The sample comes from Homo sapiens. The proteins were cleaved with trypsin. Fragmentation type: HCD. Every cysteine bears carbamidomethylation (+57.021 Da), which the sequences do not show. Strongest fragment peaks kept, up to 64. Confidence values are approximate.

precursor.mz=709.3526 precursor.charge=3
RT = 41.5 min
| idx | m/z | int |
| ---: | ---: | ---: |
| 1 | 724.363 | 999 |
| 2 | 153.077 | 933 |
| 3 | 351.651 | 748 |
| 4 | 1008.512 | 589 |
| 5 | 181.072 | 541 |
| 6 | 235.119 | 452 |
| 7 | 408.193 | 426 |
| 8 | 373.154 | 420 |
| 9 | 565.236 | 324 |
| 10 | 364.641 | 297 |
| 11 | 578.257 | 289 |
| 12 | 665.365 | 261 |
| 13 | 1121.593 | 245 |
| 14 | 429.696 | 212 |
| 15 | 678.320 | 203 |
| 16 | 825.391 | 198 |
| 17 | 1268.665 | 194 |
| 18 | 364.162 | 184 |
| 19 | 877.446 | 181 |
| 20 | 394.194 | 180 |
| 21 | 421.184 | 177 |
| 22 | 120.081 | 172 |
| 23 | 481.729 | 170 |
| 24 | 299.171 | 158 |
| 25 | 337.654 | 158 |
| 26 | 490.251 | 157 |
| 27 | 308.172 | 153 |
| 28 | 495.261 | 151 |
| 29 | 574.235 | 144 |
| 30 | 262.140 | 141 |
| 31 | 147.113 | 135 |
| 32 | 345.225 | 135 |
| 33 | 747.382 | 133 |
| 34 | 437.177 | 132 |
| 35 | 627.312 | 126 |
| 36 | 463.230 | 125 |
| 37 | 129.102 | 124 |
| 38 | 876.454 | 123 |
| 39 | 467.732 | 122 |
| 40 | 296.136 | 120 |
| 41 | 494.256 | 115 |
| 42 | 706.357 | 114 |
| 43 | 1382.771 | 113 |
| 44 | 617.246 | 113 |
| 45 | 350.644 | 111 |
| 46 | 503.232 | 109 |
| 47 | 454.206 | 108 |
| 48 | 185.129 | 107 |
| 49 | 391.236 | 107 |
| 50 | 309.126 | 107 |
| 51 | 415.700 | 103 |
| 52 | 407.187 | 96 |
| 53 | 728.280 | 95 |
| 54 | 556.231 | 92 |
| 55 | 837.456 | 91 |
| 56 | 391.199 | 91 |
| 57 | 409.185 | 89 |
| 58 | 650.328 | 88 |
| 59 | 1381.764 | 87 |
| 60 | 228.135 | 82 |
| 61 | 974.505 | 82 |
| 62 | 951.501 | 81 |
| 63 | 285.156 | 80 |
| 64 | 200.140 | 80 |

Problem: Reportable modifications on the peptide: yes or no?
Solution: Yes: carbamylation on the N-terminus.

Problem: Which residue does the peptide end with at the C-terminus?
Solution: Lysine (K).

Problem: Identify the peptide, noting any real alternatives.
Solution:
* [+43.0058]-HPDSHQLFIGNLPHEVDK | 0.99

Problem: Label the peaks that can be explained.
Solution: Imm-F = 120.081, y1-H2O = 129.102, y1 = 147.113, a1 = 153.077, b1 = 181.072, int NL-CO = 200.140, int NL = 228.135, int PH = 235.119, y2 = 262.140, int IGN = 285.156, b5++ = 309.126, int PHE = 364.162, b6-NH3++ = 364.641, b6++ = 373.154, b7-NH3++ = 421.184, b7++ = 429.696, int PDSH = 437.177, int PHEV = 463.230, y8-NH3++ = 467.732, y4 = 490.251, b8++ = 503.232, int PDSHQ = 565.236, int PHEVD = 578.257, b5 = 617.246, y5 = 627.312, int PDSHQL = 678.320, y6-H2O = 706.357, y6 = 724.363, b6-NH3 = 728.280, y7 = 837.456, y8 = 951.501, y9 = 1008.512, y10 = 1121.593, y11 = 1268.665, y12 = 1381.764, y12 13C = 1382.771

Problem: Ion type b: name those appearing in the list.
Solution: b1, b5, b6, b7 and b8.

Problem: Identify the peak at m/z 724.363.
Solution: The annotation at m/z 724.363 is y6, which stands for the last 6 residues (PHEVDK), charge 1+.

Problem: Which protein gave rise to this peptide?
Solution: Ras GTPase-activating protein-binding protein 1 (G3BP1, Q13283), residues 336 to 353.